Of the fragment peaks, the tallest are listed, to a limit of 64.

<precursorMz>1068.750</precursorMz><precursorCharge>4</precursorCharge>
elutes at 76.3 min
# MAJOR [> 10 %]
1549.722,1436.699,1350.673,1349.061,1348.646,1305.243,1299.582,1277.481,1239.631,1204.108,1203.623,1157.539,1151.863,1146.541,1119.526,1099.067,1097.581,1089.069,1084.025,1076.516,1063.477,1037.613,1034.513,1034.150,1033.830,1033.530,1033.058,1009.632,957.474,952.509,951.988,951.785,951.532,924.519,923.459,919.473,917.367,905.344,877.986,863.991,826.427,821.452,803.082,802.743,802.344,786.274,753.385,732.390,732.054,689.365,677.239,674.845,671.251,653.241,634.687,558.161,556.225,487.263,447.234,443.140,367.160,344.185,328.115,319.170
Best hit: QQALLRPRPGQATSHIFYEPDAYDDLDQEDPDDDLDI (0.90)
PTMs: none
Bonds covered: 11 of 36
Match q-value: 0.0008
Measured neutral mass: 4270.971 Da
Identified fragments:
m/z 1097.581: b(19)(2+)
m/z 671.251: int. PDDDLD
m/z 443.140: int. DPDD
m/z 802.344: y(7)
m/z 877.986: b(16)(2+)
m/z 732.390: b(19)(3+)+i
m/z 1033.058: b(18)(2+)
m/z 951.532: b(17)(2+)
m/z 821.452: b(15)(2+)
m/z 1157.539: b(30)(3+)
m/z 957.474: b(25)(3+)
m/z 732.054: b(19)(3+)
m/z 803.082: b(21)(3+)+i
m/z 1089.069: b(19)-NH3(2+)
m/z 328.115: int. DPD
m/z 1203.623: b(21)(2+)
m/z 917.367: y(8)
m/z 556.225: int. PDDDL
m/z 826.427: b(22)(3+)
m/z 677.239: int. PDAYDD
m/z 634.687: b(17)(3+)
m/z 802.743: b(21)(3+)
m/z 1549.722: b(27)(2+)

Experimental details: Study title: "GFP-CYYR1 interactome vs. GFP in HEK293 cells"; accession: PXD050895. Sample organism: Homo sapiens. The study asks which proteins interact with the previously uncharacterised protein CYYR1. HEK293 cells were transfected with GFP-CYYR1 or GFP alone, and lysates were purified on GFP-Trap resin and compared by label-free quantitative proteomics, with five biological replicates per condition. Sample conditions: strain: HEK293; material: cell lysate; extract: GFP-Trap affinity pull-down. The protein sample was treated with trypsin for digestion. How were the spectra acquired? On Q Exactive HF-X, using HCD.